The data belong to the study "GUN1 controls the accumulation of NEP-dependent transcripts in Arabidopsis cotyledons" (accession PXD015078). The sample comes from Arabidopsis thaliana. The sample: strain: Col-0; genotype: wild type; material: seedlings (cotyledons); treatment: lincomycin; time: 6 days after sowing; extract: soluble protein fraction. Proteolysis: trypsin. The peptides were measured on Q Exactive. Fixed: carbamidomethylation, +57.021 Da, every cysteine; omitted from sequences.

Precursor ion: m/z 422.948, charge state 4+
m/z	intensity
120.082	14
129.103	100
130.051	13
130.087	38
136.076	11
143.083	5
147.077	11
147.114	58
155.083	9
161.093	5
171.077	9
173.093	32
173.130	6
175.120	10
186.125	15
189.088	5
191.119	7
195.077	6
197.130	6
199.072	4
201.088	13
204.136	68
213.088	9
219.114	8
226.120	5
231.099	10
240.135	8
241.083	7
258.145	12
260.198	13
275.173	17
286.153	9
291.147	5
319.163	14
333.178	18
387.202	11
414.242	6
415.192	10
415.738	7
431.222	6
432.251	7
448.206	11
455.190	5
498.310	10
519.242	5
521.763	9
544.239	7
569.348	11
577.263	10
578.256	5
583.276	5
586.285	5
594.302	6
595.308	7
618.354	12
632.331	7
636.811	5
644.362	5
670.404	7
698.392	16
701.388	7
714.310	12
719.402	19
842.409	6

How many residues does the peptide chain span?
Number of residues: 15.

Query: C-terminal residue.
Lysine, i.e. K.

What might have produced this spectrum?
AEESTETVKHEN[Deamidated]GEK (confident)

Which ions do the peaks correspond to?
- 129.10: y1-H2O
- 130.09: y1-NH3
- 147.11: y1
- 173.09: a2
- 201.09: b2
- 258.15: y2-H2O
- 333.18: y3
- 448.21: y4
- 521.76: y9 2+
- 586.29: y10 2+
- 636.81: y11 2+
- 714.31: y6
- 842.41: y7

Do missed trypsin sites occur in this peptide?
1, on the C-terminal side of K9.

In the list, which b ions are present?
b2.

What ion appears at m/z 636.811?
You are looking at y11 2+ at m/z 636.811, which corresponds to the last 11 residues (TETVKHENGEK), charge 2+.